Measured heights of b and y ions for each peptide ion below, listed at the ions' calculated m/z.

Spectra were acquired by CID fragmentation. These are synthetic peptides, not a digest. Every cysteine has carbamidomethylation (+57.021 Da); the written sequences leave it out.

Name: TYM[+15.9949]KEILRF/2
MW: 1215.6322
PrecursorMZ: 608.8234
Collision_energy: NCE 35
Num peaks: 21
265.118 10 b(2)
322.187 13 y(2)
335.149 1 b(5)++
339.203 1 y(5)++
403.250 4 y(6)++
412.154 7 b(3)
435.271 19 y(3)
448.233 1 b(7)++
476.768 100 y(7)++
526.284 53 b(8)++
540.249 5 b(4)
548.355 35 y(4)
558.299 21 y(8)++
669.291 10 b(5)
677.398 59 y(5)
782.375 7 b(6)
805.493 49 y(6)
895.459 6 b(7)
952.528 23 y(7)
1051.560 1 b(8)
1115.592 1 y(8)

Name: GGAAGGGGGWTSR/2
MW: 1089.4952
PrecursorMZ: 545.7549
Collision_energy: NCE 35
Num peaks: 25
175.119 2 y(1)
186.087 8 b(3)
257.124 18 b(4)
262.151 10 y(2)
314.146 16 b(5)
363.199 23 y(3)
371.167 11 b(6)
389.186 2 y(8)++
417.696 4 y(9)++
428.189 6 b(7)
453.215 36 y(10)++
485.210 4 b(8)
488.733 17 y(11)++
517.244 3 y(12)++
549.278 1 y(4)
606.299 16 y(5)
663.321 26 y(6)
720.342 36 y(7)
728.311 9 b(10)
777.364 55 y(8)
829.359 6 b(11)
834.385 100 y(9)
905.422 8 y(10)
916.391 3 b(12)
976.460 1 y(11)

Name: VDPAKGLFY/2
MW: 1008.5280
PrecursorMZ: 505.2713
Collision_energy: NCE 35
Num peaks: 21
182.081 2 y(1)
215.103 10 b(2)
256.147 1 b(5)++
312.155 1 b(3)
314.179 1 y(5)++
329.150 3 y(2)
341.200 1 b(7)++
383.193 1 b(4)
398.224 100 y(7)++
414.734 1 b(8)++
442.234 1 y(3)
455.737 2 y(8)++
499.255 1 y(4)
511.287 1 b(5)
568.309 1 b(6)
627.350 1 y(5)
681.393 3 b(7)
698.387 1 y(6)
795.440 27 y(7)
828.461 6 b(8)
910.467 1 y(8)

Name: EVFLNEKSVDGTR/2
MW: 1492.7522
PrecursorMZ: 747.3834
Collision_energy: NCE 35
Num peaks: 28
229.118 4 b(2)
276.167 2 y(2)
333.188 68 y(3)
376.187 11 b(3)
381.709 1 y(7)++
448.215 12 y(4)
474.245 1 b(8)++
489.271 3 b(4)
503.252 16 y(9)++
547.283 11 y(5)
559.794 23 y(10)++
603.314 5 b(5)
633.328 100 y(11)++
634.315 69 y(6)
660.328 1 b(12)++
682.862 28 y(12)++
732.356 10 b(6)
762.410 40 y(7)
860.451 3 b(7)
891.453 34 y(8)
947.483 5 b(8)
1005.496 59 y(9)
1046.552 6 b(9)
1118.580 19 y(10)
1161.579 58 b(10)
1218.600 1 b(11)
1265.648 9 y(11)
1319.648 4 b(12)

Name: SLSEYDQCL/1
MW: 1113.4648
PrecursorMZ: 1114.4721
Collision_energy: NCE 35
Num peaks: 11
417.198 2 b(4)
420.191 11 y(3)
535.218 18 y(4)
580.261 8 b(5)
695.288 15 b(6)
698.281 34 y(5)
823.347 46 b(7)
827.324 15 y(6)
914.356 52 y(7)
983.378 100 b(8)
1027.440 1 y(8)

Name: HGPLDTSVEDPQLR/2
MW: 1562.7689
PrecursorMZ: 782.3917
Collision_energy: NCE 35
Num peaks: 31
288.203 1 y(2)
292.140 1 b(3)
404.203 1 b(8)++
405.224 2 b(4)
416.262 1 y(3)
472.246 1 y(8)++
513.314 100 y(4)
520.251 11 b(5)
526.238 1 b(10)++
580.283 1 y(10)++
621.299 2 b(6)
628.341 6 y(5)
638.794 1 b(12)++
685.352 4 y(12)++
695.336 1 b(13)++
708.331 2 b(7)
713.862 9 y(13)++
757.384 7 y(6)
807.400 3 b(8)
856.452 5 y(7)
936.442 5 b(9)
943.484 7 y(8)
1044.532 17 y(9)
1051.469 74 b(10)
1148.522 1 b(11)
1159.559 6 y(10)
1272.643 1 y(11)
1276.580 1 b(12)
1369.696 10 y(12)
1389.664 1 b(13)
1426.717 4 y(13)